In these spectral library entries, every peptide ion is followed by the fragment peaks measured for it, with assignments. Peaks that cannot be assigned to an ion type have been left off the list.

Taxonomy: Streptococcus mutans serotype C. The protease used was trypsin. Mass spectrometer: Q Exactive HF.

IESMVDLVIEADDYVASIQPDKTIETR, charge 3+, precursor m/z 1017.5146
213.160 [98] int. LV | 215.138 [407] a2
219.080 [92] int. SM | 229.119 [222] int. DL
242.150 [75] int. IQ | 243.134 [548] b2
276.166 [315] y2 | 312.154 [372] b3-H2O
328.187 [354] int. VDL | 330.166 [477] b3
346.142 [66] int. MVD | 348.122 [64] int. ESM
427.253 [87] int. VDLV | 443.195 [85] b4-H2O
447.189 [95] int. ESMV | 619.341 [83] y5
657.288 [77] b6-H2O | 675.293 [85] b6
747.435 [296] y6 | 887.446 [80] b8
959.513 [999] y8 | 961.478 [110] y17²⁺
1025.999 [205] y18²⁺ | 1026.493 [292] y18²⁺ M+1
1070.534 [83] y9-NH3 | 1082.530 [342] y19²⁺
1087.571 [548] y9 | 1132.072 [307] y20²⁺
1287.692 [589] y11 | 1358.724 [902] y12
1457.784 [291] y13 | 1620.839 [110] y14
1921.949 [78] y17 | 1922.944 [104] y17 M+1
Probability correct: 0.99

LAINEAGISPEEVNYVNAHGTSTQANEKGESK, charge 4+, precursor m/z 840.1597
234.144 [212] y2 | 242.149 [157] int. AGI
314.135 [182] int. SPE | 315.130 [218] int. NEA
329.182 [154] int. AGIS | 356.145 [999] int. PEE
357.176 [222] int. INE | 371.194 [153] int. EAGI
372.152 [165] int. NEAG | 420.207 [278] y4
428.213 [500] int. AINE | 443.177 [458] int. SPEE
455.209 [154] int. PEEV | 541.299 [262] b5
569.253 [175] int. PEEVN | 652.333 [254] b7-NH3
669.353 [249] b7 | 765.406 [170] b8-NH3
791.376 [236] y7 | 829.894 [272] y16²⁺
830.392 [968] y23³⁺ | 862.428 [219] y8
879.413 [582] y17²⁺ | 1009.456 [234] y19-NH3²⁺
1017.979 [941] y19²⁺ | 1067.501 [612] y20²⁺
1132.036 [182] y21²⁺ | 1196.549 [218] y22²⁺
1245.067 [755] y23²⁺ | 1279.601 [244] y12
1288.577 [550] y24²⁺ | 1336.624 [662] y13
1658.766 [173] y16
Probability correct: 0.99

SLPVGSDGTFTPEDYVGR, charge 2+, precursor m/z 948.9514
169.133 [630] int. PV-CO | 170.134 [24] int. PV-CO M+1
173.128 [175] a2 | 175.118 [44] y1
197.128 [296] int. PV | 201.123 [76] b2
232.140 [120] y2 | 254.149 [157] int. PVG
298.175 [126] b3 | 331.208 [60] y3
341.181 [113] int. PVGS | 342.127 [20] int. PED
456.208 [271] int. PVGSD | 494.271 [359] y4
513.228 [22] int. PVGSDG | 604.260 [20] int. PEDYV
609.298 [105] y5 | 738.334 [26] y6
800.365 [26] y15²⁺ | 818.370 [46] y7-NH3
835.392 [999] y7 | 839.887 [111] y16-H2O²⁺
848.893 [305] y16²⁺ | 918.434 [24] y8-H2O
936.440 [447] y8 | 1065.498 [22] y9-H2O
1083.506 [448] y9 | 1184.554 [152] y10
1223.567 [49] y11-H2O | 1241.575 [596] y11
1356.604 [262] y12 | 1425.621 [27] y13-H2O
1443.635 [214] y13 | 1482.650 [112] y14-H2O
1483.634 [59] y14-NH3 | 1500.657 [863] y14
1599.722 [153] y15 | 1696.777 [140] y16
Probability correct: 0.99

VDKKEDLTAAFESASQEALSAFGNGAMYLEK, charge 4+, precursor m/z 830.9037
276.155 [74] y2 | 389.240 [278] y3
552.303 [332] y4 | 609.822 [65] b11²⁺
683.337 [290] y5 | 744.367 [65] b14-H2O²⁺
754.380 [97] y6 | 811.404 [342] y7
925.435 [444] y8 | 929.492 [97] b8
965.443 [116] y9-NH3 | 982.464 [999] y9
1000.530 [104] b9 | 1071.557 [185] b10
1129.534 [577] y10 | 1200.573 [215] y11
1287.594 [318] y12
Probability correct: 0.99